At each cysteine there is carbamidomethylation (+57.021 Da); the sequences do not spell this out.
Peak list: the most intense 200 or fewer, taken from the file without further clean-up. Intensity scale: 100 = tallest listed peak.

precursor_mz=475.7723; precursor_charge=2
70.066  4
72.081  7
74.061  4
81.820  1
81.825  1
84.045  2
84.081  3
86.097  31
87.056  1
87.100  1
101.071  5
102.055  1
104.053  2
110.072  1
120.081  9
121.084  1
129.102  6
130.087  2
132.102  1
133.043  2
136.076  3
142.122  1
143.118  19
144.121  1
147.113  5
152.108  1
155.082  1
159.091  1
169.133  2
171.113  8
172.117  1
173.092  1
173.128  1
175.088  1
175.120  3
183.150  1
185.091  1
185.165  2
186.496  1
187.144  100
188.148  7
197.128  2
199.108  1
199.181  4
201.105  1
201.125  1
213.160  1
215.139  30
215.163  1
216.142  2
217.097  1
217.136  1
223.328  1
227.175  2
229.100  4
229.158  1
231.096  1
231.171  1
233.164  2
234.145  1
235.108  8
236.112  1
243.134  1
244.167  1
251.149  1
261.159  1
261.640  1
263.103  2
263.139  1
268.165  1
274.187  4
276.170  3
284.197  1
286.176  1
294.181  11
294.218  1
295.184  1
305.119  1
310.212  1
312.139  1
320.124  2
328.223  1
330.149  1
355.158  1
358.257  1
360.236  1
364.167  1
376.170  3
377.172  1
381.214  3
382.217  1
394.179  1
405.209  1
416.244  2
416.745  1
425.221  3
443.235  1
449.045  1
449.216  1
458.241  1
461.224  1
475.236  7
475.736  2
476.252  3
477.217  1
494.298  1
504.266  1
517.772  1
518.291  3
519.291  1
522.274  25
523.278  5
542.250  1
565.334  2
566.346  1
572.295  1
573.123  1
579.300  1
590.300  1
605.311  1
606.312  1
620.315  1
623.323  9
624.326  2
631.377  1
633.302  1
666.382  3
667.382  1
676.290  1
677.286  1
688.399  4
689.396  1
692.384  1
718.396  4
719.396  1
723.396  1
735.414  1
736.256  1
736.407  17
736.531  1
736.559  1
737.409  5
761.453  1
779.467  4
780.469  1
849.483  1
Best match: TLLTPMFK - very high
Modified residues: none | Elemental formula: C45H75N9O11S | Calculated mass: 949.5307 Da | Precursor mass error: -0.7 ppm | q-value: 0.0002 | Protein: Peptidase M14 domain-containing protein (PSYICH_LOCUS12121, A0A9P0D5D6) | Position in protein: 81-88
Ion assignments: 187.144 a2; 86.097 imm L/I; 215.139 b2; 522.274 y4; 736.407 y6; 294.181 y2; 623.323 y5; 120.081 imm F; 171.113 internal TP-CO; 188.148 a2 iso1; 129.102 y1-H2O; 147.113 y1; 523.278 y4 iso1; 737.409 y6 iso1; 229.100 internal PM; 74.061 a1; 199.181 internal LL-CO; 718.396 y6-H2O; 70.066 imm P; 376.170 internal PMF; 276.170 y2-H2O; 425.221 y3; 84.081 imm K-NH3; 624.326 y5 iso1; 130.087 y1-NH3; 197.128 b2-H2O; 216.142 b2 iso1; 104.053 imm M; 227.175 internal LL; 416.244 y7-H2O 2+; 87.100 imm L/I iso1; 328.223 b3; 605.311 y5-H2O; 477.217 internal TPMF; 201.105 internal PM-CO; 330.149 internal TPM; 719.396 y6-H2O iso1; 504.266 y4-H2O; 295.184 y2 iso1; 261.640 y4 2+; 199.108 internal TP; 172.117 internal TP-CO iso1; 121.084 imm F iso1; 849.483 y7; 310.212 b3-H2O; 606.312 y5-H2O iso1; 416.745 y7-H2O 2+ iso1; 443.235 internal LTPM; 312.139 internal TPM-H2O; 377.172 internal PMF iso1

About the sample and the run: The biological source of the sample is Psylliodes chrysocephalus. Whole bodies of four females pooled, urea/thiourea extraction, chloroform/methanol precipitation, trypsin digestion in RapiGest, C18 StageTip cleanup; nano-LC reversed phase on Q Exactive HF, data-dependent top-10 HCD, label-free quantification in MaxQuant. The sample: material: whole body, adult females (pool of 4). Digestion was done with trypsin. Acquired with HCD fragmentation.